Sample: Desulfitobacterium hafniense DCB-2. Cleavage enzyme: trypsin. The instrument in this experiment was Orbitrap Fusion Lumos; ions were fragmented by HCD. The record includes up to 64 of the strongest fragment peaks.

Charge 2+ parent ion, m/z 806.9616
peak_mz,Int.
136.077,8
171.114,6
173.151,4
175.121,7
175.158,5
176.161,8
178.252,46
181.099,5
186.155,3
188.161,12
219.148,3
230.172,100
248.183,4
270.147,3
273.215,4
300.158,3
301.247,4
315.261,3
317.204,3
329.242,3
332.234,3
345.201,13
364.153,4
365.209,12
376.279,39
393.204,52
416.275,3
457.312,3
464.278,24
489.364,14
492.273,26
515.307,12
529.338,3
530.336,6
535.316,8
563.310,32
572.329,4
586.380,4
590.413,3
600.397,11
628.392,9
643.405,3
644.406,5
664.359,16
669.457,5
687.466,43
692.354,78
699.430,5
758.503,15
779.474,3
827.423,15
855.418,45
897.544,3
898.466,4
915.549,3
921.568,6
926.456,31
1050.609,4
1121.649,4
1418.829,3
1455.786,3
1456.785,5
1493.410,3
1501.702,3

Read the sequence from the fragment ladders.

The neutral mass calculated from the precursor m/z 806.9616 and charge 2+ is 1611.909 Da.

From a start of water plus a proton (19.018), the y ions read from the C-terminal end:
y1 376.279: +357.261 = K(+229.16)
y2 489.364: +113.085 = L/I
y3 590.413: +101.049 = T
y4 687.466: +97.053 = P
y5 758.503: +71.037 = A
y6 921.568: +163.065 = Y
y7 1050.609: +129.041 = E
y8 1121.649: +71.040 = A
Final y -> MH+: 491.27 = a gap that could be D + F, after taking off the terminal +229.16

We read the b series from the N-terminus, starting from a proton (1.007):
b1 393.204: +392.197 = M(+31.99) with the terminal +229.16
b2 492.273: +99.069 = V
b3 563.310: +71.037 = A
b4 692.354: +129.044 = E
b5 855.418: +163.064 = Y
b6 926.456: +71.038 = A

The matching sequence is [+229.1629]-M[+31.9898]VAEYAPTLK[+229.1629], which has a calculated mass of 1611.895 Da. Caveat: nothing in these steps tells L from I.

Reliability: 90%
Labelled peaks:
| m/z | ion |
|---|---|
| 376.279 | y1 |
| 489.364 | y2 |
| 590.413 | y3 |
| 687.466 | y4 |
| 758.503 | y5 |
| 921.568 | y6 |
| 1050.609 | y7 |
| 1121.649 | y8 |
| 393.204 | b1 |
| 492.273 | b2 |
| 563.310 | b3 |
| 692.354 | b4 |
| 855.418 | b5 |
| 926.456 | b6 |
| 669.457 | y4-H2O |
| 365.209 | a1 |
| 464.278 | a2 |
| 535.316 | a3 |
| 664.359 | a4 |
| 827.423 | a5 |
| 898.466 | a6 |
| 171.114 | VA internal |
| 270.147 | APT internal |
| 300.158 | VAE internal |
| 364.153 | AEY internal |
| 136.077 | imm. Y |
| 230.172 | whole tag |